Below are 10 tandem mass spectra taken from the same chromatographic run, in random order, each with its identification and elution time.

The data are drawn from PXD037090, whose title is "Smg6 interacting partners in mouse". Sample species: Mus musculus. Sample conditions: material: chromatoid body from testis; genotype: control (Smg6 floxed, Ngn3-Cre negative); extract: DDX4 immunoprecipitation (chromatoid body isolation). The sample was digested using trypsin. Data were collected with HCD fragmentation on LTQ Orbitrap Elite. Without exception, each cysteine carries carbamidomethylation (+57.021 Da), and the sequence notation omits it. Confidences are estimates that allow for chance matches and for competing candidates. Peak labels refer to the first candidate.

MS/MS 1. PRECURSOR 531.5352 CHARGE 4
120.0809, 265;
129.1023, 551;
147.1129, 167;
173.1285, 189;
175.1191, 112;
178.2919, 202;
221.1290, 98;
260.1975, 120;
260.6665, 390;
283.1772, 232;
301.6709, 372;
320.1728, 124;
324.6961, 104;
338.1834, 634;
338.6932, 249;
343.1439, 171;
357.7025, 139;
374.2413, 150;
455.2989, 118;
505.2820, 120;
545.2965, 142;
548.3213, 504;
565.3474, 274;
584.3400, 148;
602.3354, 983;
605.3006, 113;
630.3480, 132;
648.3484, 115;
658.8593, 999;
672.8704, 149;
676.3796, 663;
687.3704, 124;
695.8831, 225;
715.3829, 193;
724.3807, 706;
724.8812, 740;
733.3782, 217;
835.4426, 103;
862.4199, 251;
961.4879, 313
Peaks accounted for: {"y1 +K": 147.1129, "y2 +L": 260.1975, "y3 +N": 374.2413, "y4 +M": 505.2820, "y5 +P": 602.3354, "y5++": 301.6709, "y6 +M": 733.3782, "y7 +E": 862.4199, "y8 +V": 961.4879, "y9++ +K": 545.2965, "y11++ +GL": 630.3480, "y12++ +G": 658.8593, "y13++ +M": 724.3807, "b3 +SLH": 338.1834, "b5 +PL": 548.3213, "b6 +Q": 676.3796, "b6++": 338.6932, "b13++": 695.8831, "y1-H2O": 129.1023, "b3-H2O": 320.1728, "b13-NH3++": 687.3704, "a2": 173.1285, "internal PMN": 343.1439, "y13++ isotope": 724.8812}
Proposed sequence: SLHPLQMGGLKVEMPMNLK
Estimated probability: 99%
Retention time: 24.0 min

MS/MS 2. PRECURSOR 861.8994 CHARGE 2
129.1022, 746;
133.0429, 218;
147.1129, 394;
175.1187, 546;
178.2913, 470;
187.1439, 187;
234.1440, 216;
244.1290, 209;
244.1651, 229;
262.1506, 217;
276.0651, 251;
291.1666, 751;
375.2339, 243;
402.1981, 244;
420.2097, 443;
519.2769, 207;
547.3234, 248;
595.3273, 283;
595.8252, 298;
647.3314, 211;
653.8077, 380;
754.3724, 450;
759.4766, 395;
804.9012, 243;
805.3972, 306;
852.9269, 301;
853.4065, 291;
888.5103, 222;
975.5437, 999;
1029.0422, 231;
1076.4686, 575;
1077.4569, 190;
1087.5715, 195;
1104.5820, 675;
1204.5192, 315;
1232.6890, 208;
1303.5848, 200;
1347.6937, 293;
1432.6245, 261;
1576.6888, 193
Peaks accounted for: {"y1 +K": 147.1129, "y2 +S": 234.1440, "y3 +G": 291.1666, "y4 +E": 420.2097, "y5 +V": 519.2769, "y6 +Q": 647.3314, "y11++": 653.8077, "b9": 1076.4686, "b10 +Q": 1204.5192, "b11 +V": 1303.5848, "b12 +E": 1432.6245, "b14 +GS": 1576.6888, "y1-H2O": 129.1022, "y4-H2O": 402.1981}
Proposed sequence: TSLDSRDWDQVEGSK
Estimated probability: 99%
Likely co-fragmented peptide: ITCDKESEGTLLLSR, charge 2, m/z 861.44; its peaks: y1 175.1187, y2 262.1506, y3 375.2339, y7 759.4766, y8 888.5103, y9 975.5437, y10 1104.5820, y11 1232.6890
Retention time: 15.3 min

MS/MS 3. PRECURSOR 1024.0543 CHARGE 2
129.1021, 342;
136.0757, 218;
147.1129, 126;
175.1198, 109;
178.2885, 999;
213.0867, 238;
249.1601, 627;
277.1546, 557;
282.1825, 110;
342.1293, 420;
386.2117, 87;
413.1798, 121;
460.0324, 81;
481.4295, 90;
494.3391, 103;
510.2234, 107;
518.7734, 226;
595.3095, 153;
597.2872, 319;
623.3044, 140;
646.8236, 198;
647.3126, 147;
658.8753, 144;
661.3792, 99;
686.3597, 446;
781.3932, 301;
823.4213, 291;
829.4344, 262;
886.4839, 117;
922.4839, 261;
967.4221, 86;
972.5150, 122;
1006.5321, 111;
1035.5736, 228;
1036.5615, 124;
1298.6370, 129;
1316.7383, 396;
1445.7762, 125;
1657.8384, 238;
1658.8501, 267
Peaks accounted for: {"y1 +K": 147.1129, "y6": 686.3597, "y7 +H": 823.4213, "y8 +V": 922.4839, "y9 +I": 1035.5736, "y12 +PAI": 1316.7383, "y12++": 658.8753, "y13 +E": 1445.7762, "y15 +PD": 1657.8384, "y15++": 829.4344, "b2 +YI": 277.1546, "y1-H2O": 129.1021, "a2": 249.1601, "internal PD": 213.0867, "internal PAI": 282.1825, "internal PDE": 342.1293, "internal PDEPAI": 623.3044, "imm Y": 136.0757, "y15 isotope": 1658.8501}
Proposed sequence: YILPDEPAIIVHPNWAAK
Estimated probability: 99%
Retention time: 25.3 min

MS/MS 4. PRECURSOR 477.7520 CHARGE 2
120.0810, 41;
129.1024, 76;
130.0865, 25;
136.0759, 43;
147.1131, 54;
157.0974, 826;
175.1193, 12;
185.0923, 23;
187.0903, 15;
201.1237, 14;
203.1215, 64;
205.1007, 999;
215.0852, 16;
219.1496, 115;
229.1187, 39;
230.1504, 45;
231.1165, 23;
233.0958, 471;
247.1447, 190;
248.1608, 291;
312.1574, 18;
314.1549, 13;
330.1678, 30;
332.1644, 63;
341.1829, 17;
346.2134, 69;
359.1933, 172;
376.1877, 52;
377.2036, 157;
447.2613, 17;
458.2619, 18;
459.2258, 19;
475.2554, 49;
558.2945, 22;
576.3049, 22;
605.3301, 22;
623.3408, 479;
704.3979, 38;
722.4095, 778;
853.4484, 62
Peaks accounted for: {"y1 +K": 147.1131, "y2 +T": 248.1608, "y3 +E": 377.2036, "y5 +FV": 623.3408, "y6 +V": 722.4095, "y7 +M": 853.4484, "b2 +TM": 233.0958, "b3 +V": 332.1644, "y1-H2O": 129.1024, "y1-NH3": 130.0865, "y2-H2O": 230.1504, "y3-H2O": 359.1933, "y4-H2O": 458.2619, "y5-H2O": 605.3301, "y6-H2O": 704.3979, "b2-H2O": 215.0852, "b3-H2O": 314.1549, "a2": 205.1007, "internal VE-CO": 201.1237, "internal MV-CO": 203.1215, "internal VF-CO": 219.1496, "internal VE": 229.1187, "internal MV": 231.1165, "internal VF": 247.1447, "internal VET-H2O": 312.1574, "internal VET": 330.1678, "internal VFV": 346.2134, "internal FVE": 376.1877, "internal VFVE": 475.2554, "imm F": 120.0810}
Proposed sequence: TMVFVETK
Estimated probability: 99%
Retention time: 14.6 min

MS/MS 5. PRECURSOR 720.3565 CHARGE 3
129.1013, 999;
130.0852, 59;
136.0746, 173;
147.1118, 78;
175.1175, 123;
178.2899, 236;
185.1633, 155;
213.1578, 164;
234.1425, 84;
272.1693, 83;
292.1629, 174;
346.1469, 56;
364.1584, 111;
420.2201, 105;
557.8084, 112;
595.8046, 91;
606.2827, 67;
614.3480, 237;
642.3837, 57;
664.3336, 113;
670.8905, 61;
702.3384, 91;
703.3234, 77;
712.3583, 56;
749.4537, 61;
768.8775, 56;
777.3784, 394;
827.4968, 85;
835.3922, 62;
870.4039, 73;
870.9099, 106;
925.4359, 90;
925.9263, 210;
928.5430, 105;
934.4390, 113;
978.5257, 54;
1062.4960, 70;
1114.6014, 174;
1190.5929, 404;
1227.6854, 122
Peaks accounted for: {"y1 +K": 147.1118, "y2 +S": 234.1425, "y6": 749.4537, "y8 +ND": 978.5257, "y10 +PD": 1190.5929, "y10++": 595.8046, "y11++ +H": 664.3336, "y13++ +PE": 777.3784, "y15++ +AD": 870.4039, "y16++ +Q": 934.4390, "b2 +YK": 292.1629, "b3 +Q": 420.2201, "b5 +AD": 606.2827, "b6 +P": 703.3234, "y1-H2O": 129.1013, "y1-NH3": 130.0852, "y13-NH3++": 768.8775, "y16-H2O++": 925.4359, "y16-NH3++": 925.9263, "internal PEH-H2O": 346.1469, "internal PEH": 364.1584, "imm Y": 136.0746, "y15++ isotope": 870.9099}
Proposed sequence: YKQADPEHPDNDRFVLSK
Estimated probability: 99%
Likely co-fragmented peptide: VLLGETGKEKLPR, charge 2, m/z 720.43; its peaks: y1 175.1175, b2 213.1578, y2 272.1693, y5 642.3837, y7 827.4968, y8 928.5430, y10 1114.6014, y11 1227.6854
Retention time: 11.6 min

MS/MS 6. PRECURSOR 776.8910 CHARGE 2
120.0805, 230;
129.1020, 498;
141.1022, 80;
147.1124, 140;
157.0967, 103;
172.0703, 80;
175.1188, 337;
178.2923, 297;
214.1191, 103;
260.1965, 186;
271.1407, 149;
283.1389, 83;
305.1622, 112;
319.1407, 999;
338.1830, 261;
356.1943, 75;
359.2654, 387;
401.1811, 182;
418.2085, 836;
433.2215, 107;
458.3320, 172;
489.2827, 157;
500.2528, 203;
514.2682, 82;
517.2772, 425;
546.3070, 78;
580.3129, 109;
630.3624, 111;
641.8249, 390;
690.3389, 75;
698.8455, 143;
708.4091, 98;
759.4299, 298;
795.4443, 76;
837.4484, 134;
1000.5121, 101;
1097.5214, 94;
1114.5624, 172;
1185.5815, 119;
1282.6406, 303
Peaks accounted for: {"y1 +R": 175.1188, "y2 +Y": 338.1830, "y4 +LE": 580.3129, "y5 +K": 708.4091, "y6 +E": 837.4484, "y7 +Y": 1000.5121, "y8 +N": 1114.5624, "y9 +A": 1185.5815, "y10 +P": 1282.6406, "y10++": 641.8249, "y11++ +N": 698.8455, "b2 +GV": 157.0967, "b3 +N": 271.1407, "y8-NH3": 1097.5214, "y11-NH3++": 690.3389, "a2": 129.1020, "internal NPA": 283.1389}
Proposed sequence: GVNPANYEKLEYR
Estimated probability: 99%
Retention time: 15.6 min

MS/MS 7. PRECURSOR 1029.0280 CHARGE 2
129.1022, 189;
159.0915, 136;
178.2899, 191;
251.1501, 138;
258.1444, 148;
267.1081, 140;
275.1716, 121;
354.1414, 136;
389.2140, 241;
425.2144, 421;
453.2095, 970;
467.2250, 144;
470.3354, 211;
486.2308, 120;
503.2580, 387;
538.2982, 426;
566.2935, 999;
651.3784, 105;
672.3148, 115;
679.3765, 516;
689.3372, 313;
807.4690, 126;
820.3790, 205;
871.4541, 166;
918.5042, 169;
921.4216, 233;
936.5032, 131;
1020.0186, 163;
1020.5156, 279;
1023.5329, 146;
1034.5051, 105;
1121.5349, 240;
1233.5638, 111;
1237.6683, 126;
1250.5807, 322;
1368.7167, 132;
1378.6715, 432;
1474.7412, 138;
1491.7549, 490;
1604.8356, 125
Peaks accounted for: {"y2 +QK": 275.1716, "y3 +N": 389.2140, "y4 +N": 503.2580, "y5 +W": 689.3372, "y6 +M": 820.3790, "y7 +T": 921.4216, "y8 +L": 1034.5051, "y9 +S": 1121.5349, "y10 +E": 1250.5807, "y11 +K": 1378.6715, "y12 +L": 1491.7549, "y13 +I": 1604.8356, "y14++ +H": 871.4541, "b4": 453.2095, "b5 +I": 566.2935, "b6 +L": 679.3765, "b7 +K": 807.4690, "b8 +E": 936.5032, "b9 +S": 1023.5329, "b11 +LT": 1237.6683, "b12 +M": 1368.7167, "y1-H2O": 129.1022, "y2-NH3": 258.1444, "y4-NH3": 486.2308, "y5-NH3": 672.3148, "y10-NH3": 1233.5638, "y12-NH3": 1474.7412, "b8-H2O": 918.5042, "a4": 425.2144, "a5": 538.2982, "a6": 651.3784, "prec-H2O++": 1020.0186, "prec-NH3++": 1020.5156, "internal HI": 251.1501, "internal EH": 267.1081, "internal SEH": 354.1414, "internal SEHI": 467.2250, "imm W": 159.0915}
Proposed sequence: VSEHILKESLTMWNNQK
Estimated probability: 99%
Retention time: 19.9 min

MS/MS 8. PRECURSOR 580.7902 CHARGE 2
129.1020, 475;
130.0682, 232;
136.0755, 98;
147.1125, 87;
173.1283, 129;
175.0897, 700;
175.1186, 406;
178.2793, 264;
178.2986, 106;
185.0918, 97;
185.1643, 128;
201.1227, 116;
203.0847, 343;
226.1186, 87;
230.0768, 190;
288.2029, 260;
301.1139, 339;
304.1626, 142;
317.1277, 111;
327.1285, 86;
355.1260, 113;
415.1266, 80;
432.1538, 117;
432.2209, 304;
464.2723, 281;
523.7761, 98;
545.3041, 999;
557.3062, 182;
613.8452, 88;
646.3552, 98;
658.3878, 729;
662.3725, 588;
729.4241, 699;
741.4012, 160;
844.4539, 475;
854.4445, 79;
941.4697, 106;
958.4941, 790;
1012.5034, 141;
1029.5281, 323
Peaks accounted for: {"y1 +R": 175.1186, "y2 +E": 304.1626, "y3 +Q": 432.2209, "y4 +L": 545.3041, "y5 +I": 658.3878, "y6 +A": 729.4241, "y7 +D": 844.4539, "y8 +N": 958.4941, "y9 +A": 1029.5281, "b2 +MA": 203.0847, "b3 +N": 317.1277, "b4 +D": 432.1538, "y8-NH3": 941.4697, "y9-NH3": 1012.5034, "b4-NH3": 415.1266, "a2": 175.0897, "internal ND": 230.0768, "internal AND": 301.1139}
Proposed sequence: MANDAILQER
Estimated probability: 99%
Retention time: 13.7 min

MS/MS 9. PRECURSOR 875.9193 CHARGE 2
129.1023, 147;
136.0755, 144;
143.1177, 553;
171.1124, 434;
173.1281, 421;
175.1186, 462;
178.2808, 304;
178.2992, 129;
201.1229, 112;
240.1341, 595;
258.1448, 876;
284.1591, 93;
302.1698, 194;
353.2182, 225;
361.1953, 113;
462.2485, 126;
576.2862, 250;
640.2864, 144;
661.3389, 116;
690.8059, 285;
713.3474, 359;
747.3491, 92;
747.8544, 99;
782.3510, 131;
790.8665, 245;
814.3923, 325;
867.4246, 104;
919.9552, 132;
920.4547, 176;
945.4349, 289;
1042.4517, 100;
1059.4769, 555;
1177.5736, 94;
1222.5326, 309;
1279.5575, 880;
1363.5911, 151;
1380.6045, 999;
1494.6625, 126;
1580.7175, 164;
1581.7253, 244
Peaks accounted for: {"y1 +R": 175.1186, "y2 +W": 361.1953, "y3 +T": 462.2485, "y4 +N": 576.2862, "y5 +H": 713.3474, "y6 +T": 814.3923, "y7 +M": 945.4349, "y8 +N": 1059.4769, "y9 +Y": 1222.5326, "y10 +G": 1279.5575, "y10++": 640.2864, "y11 +T": 1380.6045, "y11++": 690.8059, "y12++ +I": 747.3491, "y13 +S": 1580.7175, "y13++": 790.8665, "b2 +AV": 171.1124, "b3 +S": 258.1448, "y8-NH3": 1042.4517, "y11-NH3": 1363.5911, "y13-NH3++": 782.3510, "b3-H2O": 240.1341, "b4-H2O": 353.2182, "a2": 143.1177, "internal SI-CO": 173.1281, "internal SI": 201.1229, "internal SIT-H2O": 284.1591, "internal SIT": 302.1698, "imm Y": 136.0755, "y12++ isotope": 747.8544, "y13 isotope": 1581.7253}
Proposed sequence: AVSITGYNMTHNTWR
Estimated probability: 99%
Retention time: 18.0 min

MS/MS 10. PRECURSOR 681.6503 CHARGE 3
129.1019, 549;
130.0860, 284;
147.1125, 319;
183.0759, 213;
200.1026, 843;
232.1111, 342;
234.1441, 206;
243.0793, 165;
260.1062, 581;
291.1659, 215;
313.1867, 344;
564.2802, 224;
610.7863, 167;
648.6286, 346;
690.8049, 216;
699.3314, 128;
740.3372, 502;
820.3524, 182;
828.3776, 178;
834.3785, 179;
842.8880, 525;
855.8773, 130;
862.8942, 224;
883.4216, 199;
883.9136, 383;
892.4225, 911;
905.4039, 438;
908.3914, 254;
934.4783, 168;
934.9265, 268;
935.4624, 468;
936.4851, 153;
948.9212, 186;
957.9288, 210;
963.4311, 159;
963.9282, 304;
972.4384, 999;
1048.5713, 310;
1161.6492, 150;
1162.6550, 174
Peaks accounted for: {"y1 +K": 147.1125, "y2 +S": 234.1441, "y3 +G": 291.1659, "y5 +CL": 564.2802, "y11++": 699.3314, "y14++ +SAE": 842.8880, "y15++ +V": 892.4225, "y16++ +C": 972.4384, "y16+++": 648.6286, "b2 +VC": 260.1062, "b12++": 740.3372, "b13++ +C": 820.3524, "b15++ +LG": 905.4039, "b16++ +S": 948.9212, "y1-H2O": 129.1019, "y1-NH3": 130.0860, "y14-NH3++": 834.3785, "y15-H2O++": 883.4216, "y15-NH3++": 883.9136, "y16-H2O++": 963.4311, "y16-NH3++": 963.9282, "a2": 232.1111}
Proposed sequence: VCVSAERENRYDCLGSK
Estimated probability: 99%
Retention time: 10.7 min